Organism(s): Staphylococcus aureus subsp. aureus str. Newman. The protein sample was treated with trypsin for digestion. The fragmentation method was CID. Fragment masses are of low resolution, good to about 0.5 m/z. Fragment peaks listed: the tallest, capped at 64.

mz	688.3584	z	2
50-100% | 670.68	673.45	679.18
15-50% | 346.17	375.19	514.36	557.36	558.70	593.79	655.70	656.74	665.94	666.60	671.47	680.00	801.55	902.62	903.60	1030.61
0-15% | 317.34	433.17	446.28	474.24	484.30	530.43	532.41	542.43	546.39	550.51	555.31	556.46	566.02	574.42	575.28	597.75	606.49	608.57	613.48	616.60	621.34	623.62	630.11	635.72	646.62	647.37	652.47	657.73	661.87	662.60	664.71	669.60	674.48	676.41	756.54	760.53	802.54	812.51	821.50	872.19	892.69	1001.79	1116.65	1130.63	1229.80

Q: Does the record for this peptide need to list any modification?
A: Yes. Mods: carbamidomethylation on the N-terminus.

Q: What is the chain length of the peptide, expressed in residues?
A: It contains 12 residues.

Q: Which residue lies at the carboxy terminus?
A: The residue is lysine (K).

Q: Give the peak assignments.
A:
- 317.34: y3+
- 446.28: y4+
- 574.42: y5+
- 673.45: y6+
- 801.55: y7+
- 902.62: y8+
- 1001.79: y9+
- 1116.65: y10+
- 616.60: y11++
- 375.19: b3+
- 474.24: b4+
- 575.28: b5+
- 1130.63: b10+
- 1229.80: b11+
- 557.36: y5-NH3+ or b5-H2O+
- 679.18: precursor-H2O++
- 674.48: y6+ isotope
- 903.60: y8+ isotope

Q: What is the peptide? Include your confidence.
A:
- (cam)-SDDVTKVQEAVK [85%]

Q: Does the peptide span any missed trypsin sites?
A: The number of missed sites is 1: after K6.